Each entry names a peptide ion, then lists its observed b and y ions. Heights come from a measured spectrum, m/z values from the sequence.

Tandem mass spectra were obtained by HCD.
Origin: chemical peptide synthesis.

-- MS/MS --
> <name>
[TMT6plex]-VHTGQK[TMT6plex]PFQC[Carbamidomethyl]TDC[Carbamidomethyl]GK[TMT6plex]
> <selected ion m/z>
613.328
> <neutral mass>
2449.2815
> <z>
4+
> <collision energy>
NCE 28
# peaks
> (284.176,3.00) <b3²⁺>
> (297.168,8.00) <y3²⁺>
> (312.687,3.00) <b4²⁺>
> (329.239,4.00) <b1>
> (354.681,8.00) <y4²⁺>
> (370.566,22.00) <b6³⁺>
> (376.276,15.00) <y1>
> (376.716,8.00) <b5²⁺>
> (402.917,4.00) <b7³⁺>
> (405.205,13.00) <y5²⁺>
> (433.297,79.00) <y2>
> (451.940,20.00) <b8³⁺>
> (466.298,10.00) <b2>
> (485.220,6.00) <y6²⁺>
> (494.626,47.00) <b9³⁺>
> (547.969,27.00) <b10³⁺>
> (555.345,100.00) <b6²⁺>
> (581.652,11.00) <b11³⁺>
> (593.328,30.00) <y3>
> (619.994,17.00) <b12³⁺>
> (662.338,7.00) <y13³⁺>
> (671.310,15.00) <y9²⁺>
> (673.338,14.00) <b13³⁺>
> (677.406,20.00) <b8²⁺>
> (708.355,50.00) <y4>
> (741.435,26.00) <b9²⁺>
> (809.402,24.00) <y5>
> (821.450,11.00) <b10²⁺>
> (849.939,6.00) <y10²⁺>
> (871.974,13.00) <b11²⁺>
> (969.433,11.00) <y6>
> (1097.492,3.00) <y7>

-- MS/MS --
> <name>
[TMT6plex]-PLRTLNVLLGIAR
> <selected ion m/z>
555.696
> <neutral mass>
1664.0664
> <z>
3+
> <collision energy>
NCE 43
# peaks
> (175.119,100.00) <y1>
> (246.156,10.00) <y2>
> (298.708,7.00) <b3²⁺>
> (349.232,5.00) <b4²⁺>
> (359.240,6.00) <y3>
> (405.774,6.00) <b5²⁺>
> (416.262,52.00) <y4>
> (440.307,16.00) <b2>
> (462.795,45.00) <b6²⁺>
> (512.329,66.99) <b7²⁺>
> (529.346,58.98) <y5>
> (568.871,54.98) <b8²⁺>
> (625.413,26.00) <b9²⁺>
> (642.430,45.00) <y6>
> (653.924,62.99) <b10²⁺>
> (710.466,5.00) <b11²⁺>
> (741.498,20.00) <y7>
> (745.985,17.00) <b12²⁺>
> (855.541,18.99) <y8>
> (924.583,10.00) <b6>
> (968.625,8.00) <y9>
> (1023.651,7.00) <b7>
> (1069.673,14.00) <y10>
> (1136.735,6.00) <b8>
> (1306.841,8.00) <b10>

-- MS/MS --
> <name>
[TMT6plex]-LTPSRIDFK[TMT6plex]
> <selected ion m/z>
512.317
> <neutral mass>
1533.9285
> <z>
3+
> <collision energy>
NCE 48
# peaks
> (262.176,2.00) <y2²⁺>
> (343.254,85.01) <b1>
> (376.276,52.98) <y1>
> (392.748,18.99) <b5²⁺>
> (444.302,100.00) <b2>
> (449.290,2.00) <b6²⁺>
> (454.282,3.00) <y5²⁺>
> (497.798,2.00) <y6²⁺>
> (506.803,18.01) <b7²⁺>
> (523.344,62.01) <y2>
> (546.324,5.00) <y7²⁺>
> (580.337,1.00) <b8²⁺>
> (596.848,3.00) <y8²⁺>
> (628.387,10.00) <b4>
> (638.371,24.00) <y3>
> (751.455,9.00) <y4>
> (784.488,3.00) <b5>
> (994.588,1.00) <y6>

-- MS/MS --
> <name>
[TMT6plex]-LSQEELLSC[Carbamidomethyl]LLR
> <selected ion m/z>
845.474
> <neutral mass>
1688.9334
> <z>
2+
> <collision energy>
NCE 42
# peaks
> (175.119,100.00) <y1>
> (288.203,12.00) <y2>
> (343.254,60.01) <b1>
> (401.287,12.00) <y3>
> (430.286,29.00) <b2>
> (558.345,22.00) <b3>
> (561.318,9.00) <y4>
> (648.350,15.00) <y5>
> (687.387,34.01) <b4>
> (761.434,10.00) <y6>
> (816.430,75.00) <b5>
> (874.518,20.00) <y7>
> (929.514,47.00) <b6>
> (1003.560,14.00) <y8>
> (1042.598,14.00) <b7>
> (1129.630,7.00) <b8>
> (1132.603,8.00) <y9>
> (1260.662,6.00) <y10>
> (1289.661,1.00) <b9>
> (1347.694,22.00) <y11>

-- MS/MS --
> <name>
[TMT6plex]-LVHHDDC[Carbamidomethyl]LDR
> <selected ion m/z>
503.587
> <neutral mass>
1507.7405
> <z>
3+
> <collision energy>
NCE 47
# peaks
> (175.119,60.99) <y1>
> (290.146,4.00) <y2>
> (343.254,100.00) <b1>
> (403.230,4.00) <y3>
> (416.237,3.00) <b5²⁺>
> (442.323,64.01) <b2>
> (465.690,3.00) <y7²⁺>
> (473.751,5.00) <b6²⁺>
> (563.261,25.00) <y4>
> (579.382,20.00) <b3>
> (678.288,15.00) <y5>
> (793.315,18.99) <y6>
> (930.373,4.00) <y7>

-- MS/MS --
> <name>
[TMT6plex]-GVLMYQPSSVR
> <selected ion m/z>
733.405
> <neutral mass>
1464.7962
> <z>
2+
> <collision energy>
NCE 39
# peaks
> (175.119,70.02) <y1>
> (274.187,13.00) <y2>
> (287.192,50.00) <b1>
> (361.219,8.00) <y3>
> (386.260,66.99) <b2>
> (448.251,4.00) <y4>
> (499.344,77.00) <b3>
> (545.304,40.99) <y5>
> (630.385,100.00) <b4>
> (673.363,11.00) <y6>
> (793.448,58.98) <b5>
> (836.426,24.00) <y7>
> (921.507,66.02) <b6>
> (967.467,30.00) <y8>
> (1080.551,34.01) <y9>
> (1105.591,4.00) <b8>
> (1179.619,12.00) <y10>
> (1192.623,5.00) <b9>

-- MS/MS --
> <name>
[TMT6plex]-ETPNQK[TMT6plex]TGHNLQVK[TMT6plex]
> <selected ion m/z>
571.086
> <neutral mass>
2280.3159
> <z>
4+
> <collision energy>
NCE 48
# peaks
> (359.213,46.00) <b1>
> (376.276,100.00) <y1>
> (460.260,87.01) <b2>
> (475.344,56.01) <y2>
> (484.605,2.00) <b9³⁺>
> (522.619,4.00) <b10³⁺>
> (578.840,25.00) <b6²⁺>
> (603.403,20.00) <y3>
> (629.364,24.00) <b7²⁺>
> (657.875,34.01) <b8²⁺>
> (671.356,16.00) <b4>
> (716.487,6.00) <y4>
> (783.425,2.00) <b10²⁺>
> (799.415,6.00) <b5>
> (830.530,4.00) <y5>

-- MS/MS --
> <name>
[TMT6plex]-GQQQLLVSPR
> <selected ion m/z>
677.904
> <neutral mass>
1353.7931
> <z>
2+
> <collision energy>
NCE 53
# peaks
> (175.119,81.98) <y1>
> (272.172,27.00) <y2>
> (287.192,64.01) <b1>
> (359.204,12.00) <y3>
> (415.250,91.02) <b2>
> (458.272,8.00) <y4>
> (543.309,91.02) <b3>
> (571.356,5.00) <y5>
> (671.367,100.00) <b4>
> (784.451,18.99) <b5>
> (897.536,4.00) <b6>

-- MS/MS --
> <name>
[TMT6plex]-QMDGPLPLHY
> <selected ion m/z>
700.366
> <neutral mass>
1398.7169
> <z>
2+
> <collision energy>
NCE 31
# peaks
> (182.081,1.00) <y1>
> (319.140,58.98) <y2>
> (358.229,4.00) <b1>
> (432.224,2.00) <y3>
> (489.269,4.00) <b2>
> (529.277,28.00) <y4>
> (604.296,47.00) <b3>
> (609.829,15.00) <b9²⁺>
> (661.318,26.00) <b4>
> (758.370,9.00) <b5>
> (796.435,10.00) <y7>
> (871.455,100.00) <b6>
> (968.507,9.00) <b7>
> (1042.503,1.00) <y9>
> (1081.591,66.99) <b8>

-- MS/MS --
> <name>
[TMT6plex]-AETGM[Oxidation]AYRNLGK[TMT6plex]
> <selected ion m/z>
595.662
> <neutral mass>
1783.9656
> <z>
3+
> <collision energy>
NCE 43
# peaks
> (301.207,46.14) <b1>
> (376.276,26.93) <y1>
> (408.766,7.69) <y5²⁺>
> (430.250,38.45) <b2>
> (433.297,100.00) <y2>
> (490.298,17.31) <y6²⁺>
> (525.817,40.38) <y7²⁺>
> (531.298,30.76) <b3>
> (546.381,36.55) <y3>
> (588.319,51.90) <b4>
> (660.424,48.07) <y4>
> (735.354,11.54) <b5>
> (806.392,7.69) <b6>

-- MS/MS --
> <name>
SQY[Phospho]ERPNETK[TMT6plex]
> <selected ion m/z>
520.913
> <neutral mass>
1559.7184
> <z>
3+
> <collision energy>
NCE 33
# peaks
> (216.098,16.00) <b2>
> (239.165,2.00) <y2²⁺>
> (372.639,1.00) <b5²⁺>
> (376.276,15.00) <y1>
> (409.234,3.00) <y5²⁺>
> (459.128,3.00) <b3>
> (477.323,9.00) <y2>
> (487.285,9.00) <y6²⁺>
> (551.806,18.01) <y7²⁺>
> (606.366,3.00) <y3>
> (673.321,100.00) <y8²⁺>
> (737.350,3.00) <y9²⁺>
> (744.271,1.00) <b5>
> (817.462,3.00) <y5>

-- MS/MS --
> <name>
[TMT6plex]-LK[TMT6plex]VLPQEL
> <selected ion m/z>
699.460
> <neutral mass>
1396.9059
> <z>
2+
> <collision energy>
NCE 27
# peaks
> (261.145,2.00) <y2>
> (343.254,7.00) <b1>
> (389.203,2.00) <y3>
> (456.836,83.01) <b4²⁺>
> (486.256,70.02) <y4>
> (505.362,8.00) <b5²⁺>
> (569.392,50.00) <b6²⁺>
> (599.340,8.00) <y5>
> (633.913,100.00) <b7²⁺>
> (799.581,12.00) <b3>
> (912.665,48.00) <b4>
> (1055.666,2.00) <y7>
> (1137.776,2.00) <b6>

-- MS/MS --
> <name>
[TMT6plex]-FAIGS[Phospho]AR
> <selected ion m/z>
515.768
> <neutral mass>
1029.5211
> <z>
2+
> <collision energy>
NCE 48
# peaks
> (175.119,100.00) <y1>
> (246.156,28.00) <y2>
> (377.239,60.01) <b1>
> (448.276,96.00) <b2>
> (561.360,26.00) <b3>
> (618.381,10.00) <b4>